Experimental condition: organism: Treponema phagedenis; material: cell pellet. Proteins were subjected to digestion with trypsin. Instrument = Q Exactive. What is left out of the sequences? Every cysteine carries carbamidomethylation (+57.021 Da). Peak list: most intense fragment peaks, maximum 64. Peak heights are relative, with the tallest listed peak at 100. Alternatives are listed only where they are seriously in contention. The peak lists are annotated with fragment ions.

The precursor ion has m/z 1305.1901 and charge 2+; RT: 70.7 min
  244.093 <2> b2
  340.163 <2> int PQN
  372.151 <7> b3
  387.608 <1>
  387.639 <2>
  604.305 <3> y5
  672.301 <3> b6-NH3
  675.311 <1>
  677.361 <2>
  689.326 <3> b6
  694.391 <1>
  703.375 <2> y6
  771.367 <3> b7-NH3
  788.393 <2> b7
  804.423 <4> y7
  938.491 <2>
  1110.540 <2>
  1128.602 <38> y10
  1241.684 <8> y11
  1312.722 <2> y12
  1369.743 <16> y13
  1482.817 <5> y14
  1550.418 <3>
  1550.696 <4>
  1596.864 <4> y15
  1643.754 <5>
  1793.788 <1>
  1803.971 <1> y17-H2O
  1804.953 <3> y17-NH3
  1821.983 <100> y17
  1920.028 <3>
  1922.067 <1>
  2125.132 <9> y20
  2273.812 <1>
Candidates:
#1 NEQIGFVPQNLGALPNLTVSENVR (99%)
Mods: none | Monoisotopic mass: 2608.3609 Da | Mass error: +1.8 ppm | Matched intensity: 88% | Bond coverage: 14 of 23 | Stretches of unproven order: N1-E2, G5-F6, P8-Q9, P15-L17, S20-R24